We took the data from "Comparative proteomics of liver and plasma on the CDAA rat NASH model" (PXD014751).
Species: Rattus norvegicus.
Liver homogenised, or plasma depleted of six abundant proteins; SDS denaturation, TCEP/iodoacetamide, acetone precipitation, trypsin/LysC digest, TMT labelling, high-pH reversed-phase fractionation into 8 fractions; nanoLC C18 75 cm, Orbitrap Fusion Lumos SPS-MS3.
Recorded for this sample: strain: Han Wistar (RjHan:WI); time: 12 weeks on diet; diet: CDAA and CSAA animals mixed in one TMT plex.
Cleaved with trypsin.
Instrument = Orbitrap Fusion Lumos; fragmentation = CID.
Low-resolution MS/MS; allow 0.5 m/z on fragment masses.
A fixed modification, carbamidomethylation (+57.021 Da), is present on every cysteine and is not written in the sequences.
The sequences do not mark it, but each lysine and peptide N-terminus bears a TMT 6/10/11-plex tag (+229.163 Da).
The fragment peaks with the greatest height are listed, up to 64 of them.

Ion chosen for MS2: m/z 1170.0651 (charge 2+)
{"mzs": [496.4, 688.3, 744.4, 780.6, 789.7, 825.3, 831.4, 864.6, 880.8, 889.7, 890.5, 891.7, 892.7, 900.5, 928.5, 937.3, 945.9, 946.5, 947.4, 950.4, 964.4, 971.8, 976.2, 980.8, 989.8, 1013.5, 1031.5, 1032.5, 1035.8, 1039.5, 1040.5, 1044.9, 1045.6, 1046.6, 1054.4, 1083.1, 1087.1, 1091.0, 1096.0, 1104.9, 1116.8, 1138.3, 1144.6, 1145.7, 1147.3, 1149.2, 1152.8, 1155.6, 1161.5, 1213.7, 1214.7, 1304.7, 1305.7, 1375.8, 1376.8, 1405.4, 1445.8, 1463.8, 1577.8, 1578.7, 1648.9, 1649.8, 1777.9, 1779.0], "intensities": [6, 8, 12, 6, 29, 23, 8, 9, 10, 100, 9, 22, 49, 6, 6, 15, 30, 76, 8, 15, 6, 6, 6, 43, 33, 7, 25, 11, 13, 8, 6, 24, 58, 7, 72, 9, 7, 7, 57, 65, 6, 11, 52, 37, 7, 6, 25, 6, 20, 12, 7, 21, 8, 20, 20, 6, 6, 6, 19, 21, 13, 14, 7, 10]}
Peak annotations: 496.4 = b2 | 744.4 = b4 | 825.3 = b13^2 | 831.4 = b5 | 889.7 = b14^2 | 890.5 = a6 | 900.5 = b6-H2O | 964.4 = y9 | 989.8 = b16^2 | 1013.5 = b7-H2O | 1031.5 = b7 | 1032.5 = b7 iso1 | 1144.6 = b8 | 1145.7 = b8 iso1 | 1304.7 = b9 | 1305.7 = b9 iso1 | 1375.8 = b10 | 1376.8 = b10 iso1 | 1577.8 = b12 | 1648.9 = b13 | 1649.8 = b13 iso1 | 1777.9 = b14 | 1779.0 = b14 iso1
Top hit: EHTFSSLLCASDAELSETL
Estimated confidence: 99%
Competing matches: nothing close
Modified residues: only the fixed ones
Chemical formula: C97[13C]4H160N23[15N]O37S
Calculated monoisotopic mass: 2338.1201 Da
Precursor error: -1.9 ppm
Intensity explained: 37%
Bond coverage: 11 of 18
Precursor neutral mass: 2338.116 Da
Stretches of unproven order: E1-H2, T3-F4, S6-L7, S11-D12, L15-S16, E17-L19